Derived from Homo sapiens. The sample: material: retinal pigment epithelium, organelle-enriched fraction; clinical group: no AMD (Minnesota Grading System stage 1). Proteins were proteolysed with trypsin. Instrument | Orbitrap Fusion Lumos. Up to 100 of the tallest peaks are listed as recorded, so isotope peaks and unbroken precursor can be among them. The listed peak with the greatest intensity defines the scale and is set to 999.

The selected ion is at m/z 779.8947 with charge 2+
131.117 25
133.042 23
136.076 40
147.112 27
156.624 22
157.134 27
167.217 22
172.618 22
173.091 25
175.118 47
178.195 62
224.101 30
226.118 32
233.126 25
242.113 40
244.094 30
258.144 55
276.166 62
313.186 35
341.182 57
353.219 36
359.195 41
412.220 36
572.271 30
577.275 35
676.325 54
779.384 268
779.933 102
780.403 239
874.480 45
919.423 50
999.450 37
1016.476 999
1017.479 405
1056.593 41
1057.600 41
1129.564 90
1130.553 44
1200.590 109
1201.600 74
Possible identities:
  ATSVALPGWSPSETR [0.99]
PTMs: none
Error: -2.5 ppm
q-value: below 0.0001
Protein match: Serine/threonine-protein kinase N2 (PKN2, Q16513)
Order not shown by the fragments: A1-T2, S3-V4, G8-W9, S10-E13
Interpreted peaks: {"173.09": "b(2)", "175.12": "y(1)", "242.11": "b(3)-H2O", "258.14": "internal SVA", "276.17": "y(2)", "341.18": "b(4)-H2O", "359.20": "b(4)", "412.22": "b(5)-H2O", "572.27": "y(5)-NH3", "676.33": "y(6)", "919.42": "y(8)", "999.45": "y(9)-NH3", "1016.48": "y(9)", "1017.48": "y(9) iso1", "1129.56": "y(10)", "1200.59": "y(11)", "1201.60": "y(11) iso1"}